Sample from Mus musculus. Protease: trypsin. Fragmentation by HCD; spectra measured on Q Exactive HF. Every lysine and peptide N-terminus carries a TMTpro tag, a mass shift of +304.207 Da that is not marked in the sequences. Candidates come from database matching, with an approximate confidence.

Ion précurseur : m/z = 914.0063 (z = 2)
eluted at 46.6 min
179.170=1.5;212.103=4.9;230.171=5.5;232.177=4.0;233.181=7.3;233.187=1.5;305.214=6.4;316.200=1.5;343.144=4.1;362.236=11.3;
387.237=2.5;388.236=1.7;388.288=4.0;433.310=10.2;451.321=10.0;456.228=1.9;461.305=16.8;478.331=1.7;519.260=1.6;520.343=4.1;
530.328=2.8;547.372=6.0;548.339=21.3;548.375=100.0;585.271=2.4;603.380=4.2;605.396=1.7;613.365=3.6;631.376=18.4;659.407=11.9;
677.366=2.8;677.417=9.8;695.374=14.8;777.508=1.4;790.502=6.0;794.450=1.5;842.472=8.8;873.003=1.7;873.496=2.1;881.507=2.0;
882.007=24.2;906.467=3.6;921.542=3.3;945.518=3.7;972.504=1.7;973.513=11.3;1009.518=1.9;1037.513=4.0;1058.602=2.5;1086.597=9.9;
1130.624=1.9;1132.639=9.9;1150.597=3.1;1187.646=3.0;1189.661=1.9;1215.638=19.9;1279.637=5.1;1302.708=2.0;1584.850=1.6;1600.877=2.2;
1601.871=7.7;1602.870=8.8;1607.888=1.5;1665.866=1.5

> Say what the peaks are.
451.321 [y1], 548.375 [y2], 677.417 [y3], 790.502 [y4], 921.542 [y5], 1132.639 [y7], 362.236 [b1], 461.305 [b2], 548.339 [b3], 695.374 [b4], 906.467 [b6], 1037.513 [b7], 1150.597 [b8], 1279.637 [b9], 659.407 [y3-H2O], 1302.708 [y9-CH4SO], 530.328 [b3-H2O], 631.376 [b4-CH4SO], 677.366 [b4-H2O], 842.472 [b6-CH4SO], 973.513 [b7-CH4SO], 1086.597 [b8-CH4SO], 1215.638 [b9-CH4SO], 433.310 [a2], 520.343 [a3], 1009.518 [a7], 882.007 [parent-CH4SO^2+], 212.103 [internal PN], 343.144 [internal PNM], 456.228 [internal PNML], 585.271 [internal PNMLE], 305.214 [cleaved tag]

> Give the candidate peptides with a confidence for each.
GVSM(+15.99)PNMLEPK
P(correct): 99%

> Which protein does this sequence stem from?
Actin-binding LIM protein 1 (Ablim1, Q8K4G5), residues 787 to 797.